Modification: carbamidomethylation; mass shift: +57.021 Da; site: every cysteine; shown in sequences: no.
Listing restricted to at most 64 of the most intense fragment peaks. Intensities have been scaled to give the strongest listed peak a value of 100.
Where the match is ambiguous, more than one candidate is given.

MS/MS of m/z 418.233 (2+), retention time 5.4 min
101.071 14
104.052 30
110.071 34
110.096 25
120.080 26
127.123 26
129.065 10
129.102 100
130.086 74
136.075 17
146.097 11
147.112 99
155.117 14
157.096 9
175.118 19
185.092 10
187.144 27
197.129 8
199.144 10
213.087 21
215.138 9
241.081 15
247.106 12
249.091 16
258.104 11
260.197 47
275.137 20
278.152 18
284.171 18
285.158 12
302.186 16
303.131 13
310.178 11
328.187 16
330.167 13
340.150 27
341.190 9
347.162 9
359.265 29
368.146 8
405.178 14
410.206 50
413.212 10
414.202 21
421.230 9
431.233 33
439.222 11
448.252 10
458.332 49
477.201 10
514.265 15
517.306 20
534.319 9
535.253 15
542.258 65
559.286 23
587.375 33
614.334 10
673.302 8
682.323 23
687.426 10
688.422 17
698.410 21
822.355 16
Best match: M[Oxidation]TEVVLK
Chance of being right: 99%
Close rivals: none
PTMs: oxidation on M1
Molecular formula: C36H66N8O12S
Theoretical neutral mass: 834.4521 Da
Matched intensity: 39%
Backbone bonds with an ion: 6 of 6
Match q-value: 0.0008
Precursor neutral mass: 834.451 Da
What each peak is:
* 147.112 = y1+
* 260.197 = y2+
* 359.265 = y3+
* 458.332 = y4+
* 587.375 = y5+
* 688.422 = y6+
* 249.091 = b2+
* 477.201 = b4+
* 129.102 = y1-H2O+
* 130.086 = y1-NH3+
* 185.092 = b2-CH4SO+
* 310.178 = int(EVV-H2O)
* 328.187 = int(EVV)
* 330.167 = int(TEV)
* 104.052 = imm. M

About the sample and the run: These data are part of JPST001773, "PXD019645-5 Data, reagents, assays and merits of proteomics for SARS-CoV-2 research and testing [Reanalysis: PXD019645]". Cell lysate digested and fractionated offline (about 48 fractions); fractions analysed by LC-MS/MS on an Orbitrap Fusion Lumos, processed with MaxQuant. Protease used: trypsin. For these measurements the instrument was Orbitrap Fusion Lumos.